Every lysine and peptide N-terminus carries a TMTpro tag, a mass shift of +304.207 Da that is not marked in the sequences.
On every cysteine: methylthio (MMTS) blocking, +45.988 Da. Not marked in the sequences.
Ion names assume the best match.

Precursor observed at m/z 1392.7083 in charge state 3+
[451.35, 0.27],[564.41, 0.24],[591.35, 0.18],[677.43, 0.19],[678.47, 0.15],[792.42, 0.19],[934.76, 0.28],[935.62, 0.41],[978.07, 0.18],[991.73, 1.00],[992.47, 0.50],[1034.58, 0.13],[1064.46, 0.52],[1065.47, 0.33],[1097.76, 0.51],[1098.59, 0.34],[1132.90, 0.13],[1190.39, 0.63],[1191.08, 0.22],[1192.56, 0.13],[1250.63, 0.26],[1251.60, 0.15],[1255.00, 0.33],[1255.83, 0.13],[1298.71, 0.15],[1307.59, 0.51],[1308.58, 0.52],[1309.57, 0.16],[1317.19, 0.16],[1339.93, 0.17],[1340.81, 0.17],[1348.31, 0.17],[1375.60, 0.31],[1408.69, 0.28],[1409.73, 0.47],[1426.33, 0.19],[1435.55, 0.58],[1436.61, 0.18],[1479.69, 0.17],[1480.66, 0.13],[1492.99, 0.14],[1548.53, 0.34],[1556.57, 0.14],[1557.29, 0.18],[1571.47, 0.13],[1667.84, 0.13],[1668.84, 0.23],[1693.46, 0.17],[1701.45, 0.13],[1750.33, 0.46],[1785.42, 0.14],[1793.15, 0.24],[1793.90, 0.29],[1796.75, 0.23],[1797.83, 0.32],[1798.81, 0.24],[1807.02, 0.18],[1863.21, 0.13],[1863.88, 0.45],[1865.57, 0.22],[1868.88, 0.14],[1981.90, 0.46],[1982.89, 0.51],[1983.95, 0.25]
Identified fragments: b14²⁺ = 991.73, b18²⁺ = 1190.39, y21²⁺ = 1435.55, b9 = 1064.46, b11 13C = 1308.58, b14 13C = 1982.89, y18²⁺ = 1097.76, b11 = 1307.59, b14 = 1981.90, b29²⁺ = 1750.33, b31²⁺ = 1863.88, b9 13C = 1065.47, b19²⁺ = 1255.00, b30-H2O²⁺ = 1797.83, b22-H2O²⁺ = 1375.60, y10 = 1408.69, y1 = 451.35, y8 = 1250.63, y2 = 564.41, y28²⁺ = 1793.15, y14 = 1796.75, y30²⁺ = 1865.57, y21-H2O²⁺ = 1426.33, y3 = 677.43, y4 = 792.42, y23²⁺ = 1557.29, b4 = 591.35, b30²⁺ = 1807.02, y11 = 1479.69, b20²⁺ = 1298.71, y8 13C = 1251.60, y22²⁺ = 1492.99, b13 = 1868.88, y13 = 1667.84, b10 = 1192.56, y6 = 1034.58, y26²⁺ = 1701.45, y11 13C = 1480.66, b17²⁺ = 1132.90
Matches:
  AAGSPSSSDQDEKLPGQ[+0.9840]DESTAGTSEQNDILK 0.60
  AAGSPSSSDQDEKLPGQDESTAGTSEQN[+0.9840]DILK 0.15
  AAGSPSSSDQDEKLPGQDESTAGTSEQNDILK at M+1 0.05
Neutral mass: 4175.103 Da

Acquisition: Taxon: Homo sapiens. Experimental condition: strain: neuroblastoma cell line expressing inducible ALK-BirA*; material: cells; extract: streptavidin pull-down of biotinylated proteins. The protease here was trypsin. Instrument used: Orbitrap Fusion Lumos. Fragmentation used: CID. Low-resolution MS/MS; allow 0.5 m/z on fragment masses.